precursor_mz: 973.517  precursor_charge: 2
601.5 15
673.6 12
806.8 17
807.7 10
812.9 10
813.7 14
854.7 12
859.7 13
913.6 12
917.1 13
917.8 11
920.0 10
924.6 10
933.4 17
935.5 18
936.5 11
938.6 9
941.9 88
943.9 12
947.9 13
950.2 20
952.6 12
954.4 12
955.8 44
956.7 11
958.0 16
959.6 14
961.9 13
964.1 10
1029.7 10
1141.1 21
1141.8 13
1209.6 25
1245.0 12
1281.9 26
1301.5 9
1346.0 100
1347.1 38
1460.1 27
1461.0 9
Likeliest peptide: LPYLNPMNM(+15.99)LQVEVLR - fair; LPYLNPM(+15.99)NMLQVEVLR - speculative
The fragments leave the site open.
Precursor neutral mass: 1945.019 Da
Peak identities for the leading candidate:
m/z 1346.0: y11
m/z 673.6: y11(2+)
m/z 1460.1: y12
m/z 601.5: b5
m/z 943.9: b8
m/z 1347.1: y11+i
m/z 1461.0: y12+i

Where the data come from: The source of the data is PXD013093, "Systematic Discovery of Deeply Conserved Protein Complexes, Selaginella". Source organism: Selaginella moellendorffii. Experimental condition: run type: fraction series; material: green tissue; extract: native protein extract, size exclusion chromatography; fraction: SEC fraction 04. Protein cleavage by trypsin. Instrument of acquisition: Orbitrap Fusion Lumos. Fragments were measured at unit resolution, so match them within 0.5 m/z.